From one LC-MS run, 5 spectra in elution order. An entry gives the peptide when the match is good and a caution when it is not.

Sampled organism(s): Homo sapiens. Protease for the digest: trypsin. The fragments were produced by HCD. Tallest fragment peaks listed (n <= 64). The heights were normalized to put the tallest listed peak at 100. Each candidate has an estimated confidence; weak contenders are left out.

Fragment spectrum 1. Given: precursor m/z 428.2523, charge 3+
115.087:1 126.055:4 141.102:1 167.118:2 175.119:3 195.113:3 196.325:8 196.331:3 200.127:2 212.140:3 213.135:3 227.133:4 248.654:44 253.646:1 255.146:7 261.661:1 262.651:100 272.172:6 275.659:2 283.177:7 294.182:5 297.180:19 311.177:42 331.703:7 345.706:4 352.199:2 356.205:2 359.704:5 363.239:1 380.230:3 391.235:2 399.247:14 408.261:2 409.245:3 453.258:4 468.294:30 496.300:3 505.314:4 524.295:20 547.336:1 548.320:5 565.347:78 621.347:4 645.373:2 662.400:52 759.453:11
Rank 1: (carb)-ARRPPPRPHR 65%
Neutral mass: 1281.735 Da
Peak labels: [(175.119, "y1 +R"), (524.295, "b4"), (262.651, "b4 2+"), (621.347, "b5 +P"), (311.177, "b5 2+"), (359.704, "b6 2+ +P"), (253.646, "b4-H2O 2+"), (399.247, "a3"), (496.300, "a4")]

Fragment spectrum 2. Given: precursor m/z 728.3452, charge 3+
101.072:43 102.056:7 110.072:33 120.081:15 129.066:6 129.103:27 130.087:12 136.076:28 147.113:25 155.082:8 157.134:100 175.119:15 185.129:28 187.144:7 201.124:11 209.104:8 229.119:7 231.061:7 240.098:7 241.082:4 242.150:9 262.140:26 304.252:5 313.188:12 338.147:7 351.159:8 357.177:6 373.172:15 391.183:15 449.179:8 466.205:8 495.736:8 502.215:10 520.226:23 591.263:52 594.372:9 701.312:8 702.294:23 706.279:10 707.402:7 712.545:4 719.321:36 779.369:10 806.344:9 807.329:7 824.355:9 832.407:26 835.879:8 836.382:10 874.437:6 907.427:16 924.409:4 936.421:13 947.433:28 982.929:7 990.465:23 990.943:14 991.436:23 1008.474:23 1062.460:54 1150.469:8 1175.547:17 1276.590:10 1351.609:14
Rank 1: ALQEAHQ(deam)QTLDDLQAEEDK 95%
PTMs: deamidation on Q7
Molecular formula: C90H143N25O38
Theoretical neutral mass: 2182.0026 Da
Neutral mass: 2182.014 Da
Peak labels: [(147.113, "y1 +K"), (262.140, "y2 +D"), (391.183, "y3 +E"), (520.226, "y4 +E"), (591.263, "y5 +A"), (719.321, "y6 +Q"), (832.407, "y7 +L"), (947.433, "y8 +D"), (1062.460, "y9 +D"), (1175.547, "y10 +L"), (1276.590, "y11 +T"), (835.879, "y14 2+ +HQ(deam)Q"), (185.129, "b2 +AL"), (313.188, "b3 +Q"), (779.369, "b7"), (907.427, "b8 +Q"), (1008.474, "b9 +T"), (1351.609, "b12 +LDD"), (129.103, "y1-H2O"), (130.087, "y1-NH3"), (373.172, "y3-H2O"), (502.215, "y4-H2O"), (701.312, "y6-H2O"), (702.294, "y6-NH3"), (351.159, "y6-H2O 2+"), (990.943, "y17-H2O 2+"), (990.465, "b9-H2O"), (495.736, "b9-H2O 2+"), (157.134, "a2"), (201.124, "internal LD-CO"), (209.104, "internal AH"), (229.119, "internal LD"), (231.061, "internal DD"), (242.150, "internal LQ"), (338.147, "internal EAH"), (357.177, "internal DLQ"), (466.205, "internal QEAH"), (101.072, "imm(Q)"), (102.056, "imm(E)"), (110.072, "imm(H)"), (836.382, "y14 2+ 13C")]

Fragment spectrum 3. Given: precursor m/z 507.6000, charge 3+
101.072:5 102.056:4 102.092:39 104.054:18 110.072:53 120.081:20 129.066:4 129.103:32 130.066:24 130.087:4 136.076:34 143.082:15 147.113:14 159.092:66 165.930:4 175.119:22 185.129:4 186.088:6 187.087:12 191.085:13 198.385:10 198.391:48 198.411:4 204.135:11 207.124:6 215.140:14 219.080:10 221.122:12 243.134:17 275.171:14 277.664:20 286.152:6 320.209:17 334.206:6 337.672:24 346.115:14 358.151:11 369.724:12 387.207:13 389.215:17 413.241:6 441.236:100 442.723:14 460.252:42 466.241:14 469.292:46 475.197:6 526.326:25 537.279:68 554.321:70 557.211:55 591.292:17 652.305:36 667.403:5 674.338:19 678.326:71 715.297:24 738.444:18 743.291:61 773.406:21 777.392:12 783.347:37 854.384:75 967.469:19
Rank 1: RFHLIAMDAYQR 99%
PTMs: none
Molecular formula: C68H105N21O17S
Theoretical neutral mass: 1519.7718 Da
Neutral mass: 1519.778 Da
Peak labels: [(175.119, "y1 +R"), (466.241, "y3 +YQ"), (537.279, "y4 +A"), (652.305, "y5 +D"), (783.347, "y6 +M"), (854.384, "y7 +A"), (967.469, "y8 +I"), (441.236, "b3 +RFH"), (221.122, "b3 2+"), (554.321, "b4 +L"), (277.664, "b4 2+"), (667.403, "b5 +I"), (334.206, "b5 2+"), (738.444, "b6 +A"), (369.724, "b6 2+"), (286.152, "y2-NH3"), (413.241, "a3"), (526.326, "a4"), (185.129, "internal IA"), (101.072, "imm(Q)"), (104.054, "imm(M)"), (110.072, "imm(H)"), (120.081, "imm(F)"), (136.076, "imm(Y)")]

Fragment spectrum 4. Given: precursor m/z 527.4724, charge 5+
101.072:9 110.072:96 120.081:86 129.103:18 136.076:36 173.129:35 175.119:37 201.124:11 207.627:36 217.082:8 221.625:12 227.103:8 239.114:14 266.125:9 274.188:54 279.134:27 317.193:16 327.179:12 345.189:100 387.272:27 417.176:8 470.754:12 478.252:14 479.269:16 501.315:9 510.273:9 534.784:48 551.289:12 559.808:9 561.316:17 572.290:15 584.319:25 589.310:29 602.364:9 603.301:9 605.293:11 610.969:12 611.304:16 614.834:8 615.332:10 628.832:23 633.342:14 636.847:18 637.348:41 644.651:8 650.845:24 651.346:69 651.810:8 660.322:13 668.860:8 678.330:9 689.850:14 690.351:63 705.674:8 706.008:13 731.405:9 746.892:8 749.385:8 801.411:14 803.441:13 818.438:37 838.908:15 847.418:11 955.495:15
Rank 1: RTSPFLTHQVFNSYHSETNIVR 99%
PTMs: none
Molecular formula: C117H177N35O35
Theoretical neutral mass: 2632.3146 Da
Neutral mass: 2632.326 Da
Peak labels: [(175.119, "y1 +R"), (274.188, "y2 +V"), (387.272, "y3 +I"), (501.315, "y4 +N"), (602.364, "y5 +T"), (731.405, "y6 +E"), (818.438, "y7 +S"), (955.495, "y8 +H"), (478.252, "y8 2+"), (603.301, "y10 2+ +SY"), (660.322, "y11 2+ +N"), (847.418, "y14 2+ +QVF"), (610.969, "y15 3+ +H"), (644.651, "y16 3+ +T"), (345.189, "b3 +RTS"), (221.625, "b4 2+ +P"), (589.310, "b5 +F"), (803.441, "b7 +LT"), (470.754, "b8 2+ +H"), (534.784, "b9 2+ +Q"), (584.319, "b10 2+ +V"), (801.411, "y7-NH3"), (651.810, "y11-NH3 2+"), (838.908, "y14-NH3 2+"), (327.179, "b3-H2O"), (572.290, "b5-NH3"), (749.385, "b13-H2O 2+"), (317.193, "a3"), (561.316, "a5"), (217.082, "internal SE"), (239.114, "internal TH"), (266.125, "internal HQ"), (101.072, "imm(Q)"), (110.072, "imm(H)"), (120.081, "imm(F)"), (136.076, "imm(Y)"), (611.304, "y15 3+ 13C")]

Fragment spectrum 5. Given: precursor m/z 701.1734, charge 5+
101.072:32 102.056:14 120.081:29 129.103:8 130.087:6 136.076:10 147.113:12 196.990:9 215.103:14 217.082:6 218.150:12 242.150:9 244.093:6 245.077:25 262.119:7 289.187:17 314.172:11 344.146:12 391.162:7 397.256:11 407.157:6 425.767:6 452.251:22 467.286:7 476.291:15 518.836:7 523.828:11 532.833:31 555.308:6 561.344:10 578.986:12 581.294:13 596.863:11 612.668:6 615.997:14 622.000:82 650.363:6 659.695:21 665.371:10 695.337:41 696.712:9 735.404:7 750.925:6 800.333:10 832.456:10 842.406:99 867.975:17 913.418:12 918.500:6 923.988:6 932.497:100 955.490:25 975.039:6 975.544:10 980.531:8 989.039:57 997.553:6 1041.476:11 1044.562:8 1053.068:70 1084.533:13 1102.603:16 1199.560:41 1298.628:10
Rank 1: KRGLPQLGTLGAGNHYAEIQVVDEIFNEYAAK 99%
PTMs: none
Molecular formula: C157H245N43O48
Theoretical neutral mass: 3500.8052 Da
Neutral mass: 3500.831 Da
Peak labels: [(147.113, "y1 +K"), (218.150, "y2 +A"), (289.187, "y3 +A"), (452.251, "y4 +Y"), (581.294, "y5 +E"), (695.337, "y6 +N"), (842.406, "y7 +F"), (955.490, "y8 +I"), (1084.533, "y9 +E"), (1199.560, "y10 +D"), (1298.628, "y11 +V"), (397.256, "b7 2+"), (425.767, "b8 2+ +G"), (476.291, "b9 2+ +T"), (532.833, "b10 2+ +L"), (561.344, "b11 2+ +G"), (596.863, "b12 2+ +A"), (750.925, "b15 2+ +GNH"), (832.456, "b16 2+ +Y"), (555.308, "b16 3+"), (867.975, "b17 2+ +A"), (578.986, "b17 3+"), (932.497, "b18 2+ +E"), (622.000, "b18 3+"), (989.039, "b19 2+ +I"), (659.695, "b19 3+"), (1053.068, "b20 2+ +Q"), (1102.603, "b21 2+ +V"), (735.404, "b21 3+"), (129.103, "y1-H2O"), (130.087, "y1-NH3"), (467.286, "b9-H2O 2+"), (523.828, "b10-H2O 2+"), (923.988, "b18-NH3 2+"), (980.531, "b19-NH3 2+"), (1044.562, "b20-NH3 2+"), (215.103, "internal VD"), (217.082, "internal DE-CO"), (242.150, "internal QL"), (244.093, "internal NE"), (245.077, "internal DE"), (262.119, "internal FN"), (314.172, "internal AEI"), (344.146, "internal VDE"), (391.162, "internal FNE"), (407.157, "internal NEY"), (101.072, "imm(Q)"), (102.056, "imm(E)"), (120.081, "imm(F)"), (136.076, "imm(Y)")]